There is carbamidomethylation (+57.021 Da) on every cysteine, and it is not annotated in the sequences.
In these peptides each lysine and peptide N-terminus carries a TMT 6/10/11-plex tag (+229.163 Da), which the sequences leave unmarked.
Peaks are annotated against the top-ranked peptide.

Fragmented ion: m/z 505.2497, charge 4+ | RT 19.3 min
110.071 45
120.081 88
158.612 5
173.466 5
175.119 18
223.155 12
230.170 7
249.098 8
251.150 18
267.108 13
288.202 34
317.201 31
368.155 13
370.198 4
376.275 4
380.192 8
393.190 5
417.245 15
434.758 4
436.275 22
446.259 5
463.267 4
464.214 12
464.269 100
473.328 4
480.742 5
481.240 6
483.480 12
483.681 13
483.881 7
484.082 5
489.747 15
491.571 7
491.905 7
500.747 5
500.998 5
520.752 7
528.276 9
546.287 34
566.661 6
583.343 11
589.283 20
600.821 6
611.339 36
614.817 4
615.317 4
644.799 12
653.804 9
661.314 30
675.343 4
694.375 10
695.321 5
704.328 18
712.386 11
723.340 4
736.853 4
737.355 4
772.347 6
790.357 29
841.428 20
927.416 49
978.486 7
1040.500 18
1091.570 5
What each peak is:
* 175.119 = y1 +R
* 288.202 = y2 +I
* 417.245 = y3 +E
* 546.287 = y4 +E
* 661.314 = y5 +D
* 790.357 = y6 +E
* 927.416 = y7 +H
* 464.214 = y7²⁺
* 1040.500 = y8 +L
* 520.752 = y8²⁺
* 589.283 = y9²⁺ +H
* 393.190 = y9³⁺
* 653.804 = y10²⁺ +E
* 704.328 = y11²⁺ +T
* 317.201 = b1 +S
* 464.269 = b2 +F
* 611.339 = b3 +F
* 712.386 = b4 +T
* 841.428 = b5 +E
* 978.486 = b6 +H
* 489.747 = b6²⁺
* 1091.570 = b7 +L
* 614.817 = b8²⁺ +H
* 736.853 = b10²⁺ +ED
* 491.571 = b10³⁺
* 528.276 = y4-H2O
* 772.347 = y6-H2O
* 644.799 = y10-H2O²⁺
* 695.321 = y11-H2O²⁺
* 446.259 = b2-H2O
* 694.375 = b4-H2O
* 480.742 = b6-H2O²⁺
* 436.275 = a2
* 583.343 = a3
* 500.747 = p-H2O⁴⁺
* 500.998 = p-NH3⁴⁺
* 223.155 = internal HL-CO
* 249.098 = internal EH-H2O
* 251.150 = internal HL
* 267.108 = internal EH
* 368.155 = internal TEH
* 380.192 = internal EHL
* 481.240 = internal TEHL
* 110.071 = immonium H
* 120.081 = immonium F
* 230.170 = cleaved tag
* 491.905 = b10³⁺ isotope
* 615.317 = b8²⁺ isotope
* 737.355 = b10²⁺ isotope
Suggested sequence: SFFTEHLHEDEEIR
Certainty: near certain
Mods: only the fixed ones; Elemental formula: C87[13C]4H133N22[15N]O29; Precursor mass error: -2.3 ppm; Intensity explained: 91%; Backbone bonds with an ion: 13 of 13; Source protein: Acireductone dioxygenase (ADI1, G0S532); Position in protein: 76-89; Protein's organism: Chaetomium thermophilum; Neutral mass: 2016.970 Da

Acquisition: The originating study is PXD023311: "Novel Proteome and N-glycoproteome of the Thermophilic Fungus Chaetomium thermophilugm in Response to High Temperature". Species sampled: Thermochaetoides thermophila. Recorded for this sample: strain: CGMCC 3.17990; material: mycelium; medium: CCM medium; time: 3 days growth; temperature: 30, 50 and 55 °C mixed in one TMT set; fraction: 1. Digestion enzyme: trypsin. Instrument: Q Exactive Plus (fragmentation by HCD).